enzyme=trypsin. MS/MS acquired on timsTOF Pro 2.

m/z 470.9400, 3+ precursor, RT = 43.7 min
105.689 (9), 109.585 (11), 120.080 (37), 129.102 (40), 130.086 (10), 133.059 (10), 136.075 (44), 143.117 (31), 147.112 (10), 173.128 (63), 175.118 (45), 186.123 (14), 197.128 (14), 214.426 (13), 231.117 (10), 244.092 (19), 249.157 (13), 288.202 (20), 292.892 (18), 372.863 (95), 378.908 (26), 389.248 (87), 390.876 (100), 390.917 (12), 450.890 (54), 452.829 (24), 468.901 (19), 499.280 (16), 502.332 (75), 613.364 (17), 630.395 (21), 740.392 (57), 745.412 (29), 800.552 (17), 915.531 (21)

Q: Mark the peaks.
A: 175.118 = y1 +R, 288.202 = y2 +I, 389.248 = y3 +T, 502.332 = y4 +L, 630.395 = y5 +Q, 745.412 = y6 +D, 186.123 = b2 +GK, 613.364 = y5-NH3, 499.280 = y9-NH3 2+

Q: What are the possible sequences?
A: GKNPVGLDQLTIR
Confidence: almost certain, 99%

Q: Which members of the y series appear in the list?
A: y1, y2, y3, y4, y5 and y6.

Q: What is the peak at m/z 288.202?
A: What appears at m/z 288.202 is y2, namely the last 2 residues (IR), charge 1+.